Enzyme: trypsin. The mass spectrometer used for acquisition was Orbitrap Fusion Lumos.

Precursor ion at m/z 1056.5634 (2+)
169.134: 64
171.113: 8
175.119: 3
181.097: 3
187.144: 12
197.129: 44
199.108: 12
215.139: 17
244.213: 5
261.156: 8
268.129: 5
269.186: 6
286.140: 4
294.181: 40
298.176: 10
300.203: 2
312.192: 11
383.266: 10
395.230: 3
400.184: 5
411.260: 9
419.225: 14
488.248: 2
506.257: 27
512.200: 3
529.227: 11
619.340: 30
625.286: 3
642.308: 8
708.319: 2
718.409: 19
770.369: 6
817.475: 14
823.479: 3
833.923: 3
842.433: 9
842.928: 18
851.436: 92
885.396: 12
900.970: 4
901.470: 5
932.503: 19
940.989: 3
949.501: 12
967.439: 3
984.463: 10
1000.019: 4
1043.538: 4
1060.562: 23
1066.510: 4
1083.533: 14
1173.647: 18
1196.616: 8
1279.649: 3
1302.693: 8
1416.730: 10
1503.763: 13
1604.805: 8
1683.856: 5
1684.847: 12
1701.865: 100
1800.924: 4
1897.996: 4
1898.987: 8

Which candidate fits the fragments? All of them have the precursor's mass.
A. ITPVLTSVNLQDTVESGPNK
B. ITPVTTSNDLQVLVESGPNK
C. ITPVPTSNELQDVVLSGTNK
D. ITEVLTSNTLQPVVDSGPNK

C: ITPVPTSNELQDVVLSGTNK. The counts of b and y ions that match are 11 for A, 11 for B, 23 for C and 5 for D.

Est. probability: 99%
Peak labels:
internal-TP-CO 171.11
internal-TP-H2O 181.10
a2 187.14
b2-H2O 197.13
internal-TP 199.11
b2 215.14
y2 261.16
internal-PTS-H2O 268.13
internal-PTS 286.14
b3-H2O 294.18
internal-TPV 298.18
b3 312.19
a4 383.27
internal-TPVP 395.23
internal-PTSN 400.18
b4 411.26
y4 419.23
y5-H2O 488.25
y5 506.26
internal-PTSNE 529.23
y6 619.34
internal-PTSNEL 642.31
y7 718.41
y8 817.48
y16-H2O++ 842.43
y16-NH3++ 842.93
y16++ 851.44
y17++ 900.97
y17++ isotope 901.47
y9 932.50
y18-NH3++ 940.99
y18++ 949.50
y19++ 1000.02
y10-NH3 1043.54
y10 1060.56
y11 1173.65
y12 1302.69
y13 1416.73
y14 1503.76
y15 1604.81
y16-H2O 1683.86
y16-NH3 1684.85
y16 1701.87
y17 1800.92
y18 1898.00
y18 isotope 1898.99